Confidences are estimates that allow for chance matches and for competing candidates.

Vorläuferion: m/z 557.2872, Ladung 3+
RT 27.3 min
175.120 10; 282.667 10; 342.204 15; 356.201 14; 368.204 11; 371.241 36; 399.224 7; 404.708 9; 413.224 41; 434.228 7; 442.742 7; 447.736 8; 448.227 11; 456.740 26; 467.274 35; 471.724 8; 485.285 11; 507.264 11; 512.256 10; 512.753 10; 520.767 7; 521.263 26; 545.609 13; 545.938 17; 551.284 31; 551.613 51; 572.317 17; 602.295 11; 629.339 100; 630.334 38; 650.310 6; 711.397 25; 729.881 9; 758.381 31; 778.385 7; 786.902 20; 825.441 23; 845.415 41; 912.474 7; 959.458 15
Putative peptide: PNRVPFNSQ[Deamidated]GSNPVR [high, 99%]
Modifications: deamidation on Q9
Share of listed intensity explained: 85%
Backbone bonds with an ion: 13 of 14
Protein match: WD repeat-containing protein 20 (WDR20, Q8TBZ3)
Stretches of unproven order: P13-V14
Annotated peaks:
175.120 10 (y1); 282.667 10 (b5^2); 342.204 15 (unassigned); 356.201 14 (b6^2); 368.204 11 (b3); 371.241 36 (y3); 399.224 7 (unassigned); 404.708 9 (b7-NH3^2); 413.224 41 (b7^2); 434.228 7 (unassigned); 442.742 7 (unassigned); 447.736 8 (b8-H2O^2); 448.227 11 (b8-NH3^2); 456.740 26 (b8^2); 467.274 35 (b4); 471.724 8 (y9-NH3^2); 485.285 11 (y4); 507.264 11 (unassigned); 512.256 10 (b9-H2O^2); 512.753 10 (b9-NH3^2); 520.767 7 (unassigned); 521.263 26 (b9^2); 545.609 13 (unassigned); 545.938 17 (unassigned); 551.284 31 (prec-H2O^3); 551.613 51 (prec-NH3^3); 572.317 17 (y5); 602.295 11 (y11^2); 629.339 100 (y6); 630.334 38 (unassigned); 650.310 6 (b12^2); 711.397 25 (b6); 729.881 9 (y13^2); 758.381 31 (y7); 778.385 7 (y14-NH3^2); 786.902 20 (y14^2); 825.441 23 (b7); 845.415 41 (y8); 912.474 7 (b8); 959.458 15 (y9)

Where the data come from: Sampled organism(s): Homo sapiens. The sample was digested using trypsin. Fragmentation mode: HCD.